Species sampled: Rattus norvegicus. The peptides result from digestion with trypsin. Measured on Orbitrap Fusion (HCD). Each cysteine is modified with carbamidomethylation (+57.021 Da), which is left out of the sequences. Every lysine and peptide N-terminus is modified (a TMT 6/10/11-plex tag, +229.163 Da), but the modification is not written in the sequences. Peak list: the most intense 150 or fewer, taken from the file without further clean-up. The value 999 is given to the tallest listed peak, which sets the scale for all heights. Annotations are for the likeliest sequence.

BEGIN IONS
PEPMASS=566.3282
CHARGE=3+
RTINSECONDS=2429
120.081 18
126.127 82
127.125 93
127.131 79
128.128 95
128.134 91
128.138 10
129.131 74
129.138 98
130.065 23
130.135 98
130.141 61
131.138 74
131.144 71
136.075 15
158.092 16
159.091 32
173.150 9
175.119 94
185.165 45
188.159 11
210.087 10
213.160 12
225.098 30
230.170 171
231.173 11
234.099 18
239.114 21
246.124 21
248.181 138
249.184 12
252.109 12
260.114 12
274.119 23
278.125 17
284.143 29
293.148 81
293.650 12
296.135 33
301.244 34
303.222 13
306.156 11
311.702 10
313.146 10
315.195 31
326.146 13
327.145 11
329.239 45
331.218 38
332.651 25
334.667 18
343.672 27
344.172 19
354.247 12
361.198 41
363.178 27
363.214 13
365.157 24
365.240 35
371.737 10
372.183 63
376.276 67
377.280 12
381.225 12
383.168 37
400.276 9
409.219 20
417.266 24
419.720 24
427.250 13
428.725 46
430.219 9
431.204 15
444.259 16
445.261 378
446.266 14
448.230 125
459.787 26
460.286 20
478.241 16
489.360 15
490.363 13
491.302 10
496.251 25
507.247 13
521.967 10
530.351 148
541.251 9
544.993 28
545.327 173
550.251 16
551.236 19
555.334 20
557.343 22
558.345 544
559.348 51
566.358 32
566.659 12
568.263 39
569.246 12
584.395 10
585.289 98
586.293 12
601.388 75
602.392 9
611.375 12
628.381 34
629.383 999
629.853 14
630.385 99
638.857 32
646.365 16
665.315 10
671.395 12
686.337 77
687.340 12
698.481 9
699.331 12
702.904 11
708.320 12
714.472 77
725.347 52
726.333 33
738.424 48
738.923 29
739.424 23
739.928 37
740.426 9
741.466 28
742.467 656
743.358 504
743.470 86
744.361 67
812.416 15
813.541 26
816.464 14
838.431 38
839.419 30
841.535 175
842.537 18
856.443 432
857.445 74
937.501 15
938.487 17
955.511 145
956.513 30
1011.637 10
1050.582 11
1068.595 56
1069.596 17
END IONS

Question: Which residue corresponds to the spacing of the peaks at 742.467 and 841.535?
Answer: It works out to 99.068, which fits valine (V) (residue mass 99.068).

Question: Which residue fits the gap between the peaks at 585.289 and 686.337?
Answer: The spacing comes out at 101.048. That corresponds to threonine (T), residue mass 101.048.

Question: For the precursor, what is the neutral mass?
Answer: M = (m/z − 1.00728) × 3 = 1695.963 Da.

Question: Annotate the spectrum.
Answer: 175.119: y1 +R, 361.198: y2 +W, 448.230: y3 +S, 585.289: y4 +H, 293.148: y4++, 686.337: y5 +T, 343.672: y5++, 743.358: y6 +G, 372.183: y6++, 856.443: y7 +I, 428.725: y7++, 955.511: y8 +V, 1068.595: y9 +L, 331.218: b1 +T, 445.261: b2 +N, 558.345: b3 +L, 629.383: b4 +A, 742.467: b5 +L, 841.535: b6 +V, 1011.637: b8 +IG, 158.092: y1-NH3, 430.219: y3-H2O, 431.204: y3-NH3, 568.263: y4-NH3, 284.143: y4-H2O++, 334.667: y5-H2O++, 725.347: y6-H2O, 726.333: y6-NH3, 363.178: y6-H2O++, 838.431: y7-H2O, 839.419: y7-NH3, 419.720: y7-H2O++, 937.501: y8-H2O, 938.487: y8-NH3, 1050.582: y9-H2O, 427.250: b2-H2O, 611.375: b4-H2O, 303.222: a1, 417.266: a2, 530.351: a3, 601.388: a4, 714.472: a5, 813.541: a6, 185.165: internal-LV-CO, 213.160: internal-LV, 225.098: internal-HS, 239.114: internal-TH, 246.124: internal-SW-CO, 274.119: internal-SW, 278.125: internal-GTH-H2O, 296.135: internal-GTH, 326.146: internal-THS, 383.168: internal-GTHS, 409.219: internal-IGTH, 159.091: W immonium, 230.170: tag ion, 126.127: tag reporter, 127.125: tag reporter, 127.131: tag reporter, 128.128: tag reporter, 128.134: tag reporter, 128.138: tag reporter, 129.131: tag reporter, 129.138: tag reporter, 130.135: tag reporter, 130.141: tag reporter, 131.138: tag reporter, 131.144: tag reporter, 231.173: tag ion isotope, 293.650: y4++ isotope, 344.172: y5++ isotope, 446.266: b2 isotope, 559.348: b3 isotope, 586.293: y4 isotope, 602.392: a4 isotope, 630.385: b4 isotope, 687.340: y5 isotope, 743.470: b5 isotope, 744.361: y6 isotope, 842.537: b6 isotope, 857.445: y7 isotope, 956.513: y8 isotope, 1069.596: y9 isotope

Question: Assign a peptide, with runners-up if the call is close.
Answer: TNLALVIGTHSWR - very strong

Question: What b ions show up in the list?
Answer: b1, b2, b3, b4, b5, b6 and b8.